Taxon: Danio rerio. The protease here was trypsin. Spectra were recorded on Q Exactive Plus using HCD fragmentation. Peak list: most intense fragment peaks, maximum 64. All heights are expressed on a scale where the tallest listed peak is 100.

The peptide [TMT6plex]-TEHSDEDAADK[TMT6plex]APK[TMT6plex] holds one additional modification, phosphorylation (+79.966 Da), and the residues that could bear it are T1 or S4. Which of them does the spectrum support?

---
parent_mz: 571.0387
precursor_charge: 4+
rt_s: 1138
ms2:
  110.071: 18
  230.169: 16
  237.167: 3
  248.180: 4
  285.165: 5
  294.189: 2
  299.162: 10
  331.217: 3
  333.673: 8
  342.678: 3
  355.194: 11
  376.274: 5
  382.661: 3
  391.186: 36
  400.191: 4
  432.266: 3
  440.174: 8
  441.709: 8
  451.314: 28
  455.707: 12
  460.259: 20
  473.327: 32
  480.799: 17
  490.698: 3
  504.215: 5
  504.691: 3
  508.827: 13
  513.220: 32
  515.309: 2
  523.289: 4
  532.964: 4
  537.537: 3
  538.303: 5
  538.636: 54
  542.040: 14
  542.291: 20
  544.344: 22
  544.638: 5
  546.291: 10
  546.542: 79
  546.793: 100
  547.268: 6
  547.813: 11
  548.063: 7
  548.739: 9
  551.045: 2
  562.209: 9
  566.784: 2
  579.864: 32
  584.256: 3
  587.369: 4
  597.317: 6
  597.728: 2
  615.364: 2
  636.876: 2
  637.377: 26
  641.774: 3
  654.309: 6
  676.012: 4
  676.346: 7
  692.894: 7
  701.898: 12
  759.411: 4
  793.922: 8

It is on S4, making the peptide [TMT6plex]-TEHS[Phospho]DEDAADK[TMT6plex]APK[TMT6plex]. A fit to b3++ at 299.162, b2 at 460.259 and b3 at 597.317 is obtained with S4 and not with T1.

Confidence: near certain
Labelled peaks: 110.071 imm(H); 230.169 intact tag; 237.167 y2++; 299.162 b3++; 331.217 b1; 333.673 b4-H3PO4++; 376.274 y1; 382.661 b4++; 391.186 b5-H3PO4++; 432.266 a2; 440.174 b5++; 451.314 y4++; 455.707 b6-H3PO4++; 460.259 b2; 473.327 y2; 504.691 b6++; 508.827 y5++; 513.220 b7-H3PO4++; 544.344 y6++; 546.542 prec-H3PO4++++; 546.793 prec-H3PO4++++ isotope; 548.739 b8-H3PO4++; 562.209 b7++; 566.784 prec-NH3++++; 579.864 y7++; 584.256 b9-H3PO4++; 597.317 b3; 597.728 b8++; 615.364 int AADK[TMT6plex]; 637.377 y8++; 641.774 b10-H3PO4++; 692.894 y9-H2O++; 701.898 y9++; 759.411 y10++; 793.922 y11-H3PO4++